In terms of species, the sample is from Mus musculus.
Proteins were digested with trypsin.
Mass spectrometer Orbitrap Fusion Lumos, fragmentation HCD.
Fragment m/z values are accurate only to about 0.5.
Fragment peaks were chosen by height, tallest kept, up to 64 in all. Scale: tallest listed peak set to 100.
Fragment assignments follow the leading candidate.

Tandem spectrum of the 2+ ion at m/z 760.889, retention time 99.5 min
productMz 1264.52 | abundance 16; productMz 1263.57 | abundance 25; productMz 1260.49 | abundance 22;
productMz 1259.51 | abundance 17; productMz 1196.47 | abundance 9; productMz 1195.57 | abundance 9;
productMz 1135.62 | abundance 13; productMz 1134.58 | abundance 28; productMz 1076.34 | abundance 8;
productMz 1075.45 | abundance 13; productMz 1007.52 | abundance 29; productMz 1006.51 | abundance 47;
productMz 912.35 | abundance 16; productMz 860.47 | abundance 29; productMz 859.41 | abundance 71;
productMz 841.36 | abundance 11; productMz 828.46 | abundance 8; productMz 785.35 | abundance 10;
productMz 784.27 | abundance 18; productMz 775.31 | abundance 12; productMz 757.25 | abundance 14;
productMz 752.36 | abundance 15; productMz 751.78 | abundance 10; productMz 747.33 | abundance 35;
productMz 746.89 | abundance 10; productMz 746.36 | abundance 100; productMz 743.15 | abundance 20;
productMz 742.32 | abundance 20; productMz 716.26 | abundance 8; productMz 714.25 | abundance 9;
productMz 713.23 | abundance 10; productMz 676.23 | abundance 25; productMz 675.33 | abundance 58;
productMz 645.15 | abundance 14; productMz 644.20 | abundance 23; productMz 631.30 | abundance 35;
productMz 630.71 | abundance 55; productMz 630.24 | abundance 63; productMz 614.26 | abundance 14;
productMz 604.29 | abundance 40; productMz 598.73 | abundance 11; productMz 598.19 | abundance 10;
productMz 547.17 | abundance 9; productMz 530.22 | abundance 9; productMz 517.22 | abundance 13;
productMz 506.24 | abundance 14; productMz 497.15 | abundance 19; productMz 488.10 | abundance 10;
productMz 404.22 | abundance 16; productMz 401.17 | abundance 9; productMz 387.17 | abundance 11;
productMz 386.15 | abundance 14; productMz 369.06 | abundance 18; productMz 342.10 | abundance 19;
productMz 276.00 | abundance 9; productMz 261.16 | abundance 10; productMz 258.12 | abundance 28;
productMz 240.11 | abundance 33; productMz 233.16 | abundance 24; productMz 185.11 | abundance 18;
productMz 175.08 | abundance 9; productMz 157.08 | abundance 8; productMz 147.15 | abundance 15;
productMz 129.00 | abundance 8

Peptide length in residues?
The peptide has 13 residues.

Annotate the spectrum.
175.08 [y1]; 276.00 [y2]; 404.22 [y3]; 517.22 [y4]; 604.29 [y5]; 675.33 [y6]; 746.36 [y7]; 859.41 [y8]; 1006.51 [y9]; 1134.58 [y10]; 1263.57 [y11]; 775.31 [b6]; 157.08 [y1-H2O]; 386.15 [y3-H2O]; 240.11 [b2-H2O]; 369.06 [b3-H2O]; 497.15 [b4-H2O]; 644.20 [b5-H2O]; 757.25 [b6-H2O]; 828.46 [b7-H2O]; 258.12 [b2 or y2-H2O]; 751.78 [p-H2O++]; 676.23 [y6 isotope]; 860.47 [y8 isotope]; 1007.52 [y9 isotope]; 1135.62 [y10 isotope]; 1264.52 [y11 isotope]

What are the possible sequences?
EQEQFLAASLQTR, confident

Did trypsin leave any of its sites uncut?
None.

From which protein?
Rabenosyn-5 (Rbsn, Q80Y56), residues 532 to 544.

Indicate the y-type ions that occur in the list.
y1, y2, y3, y4, y5, y6, y7, y8, y9, y10 and y11.

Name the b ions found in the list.
b6.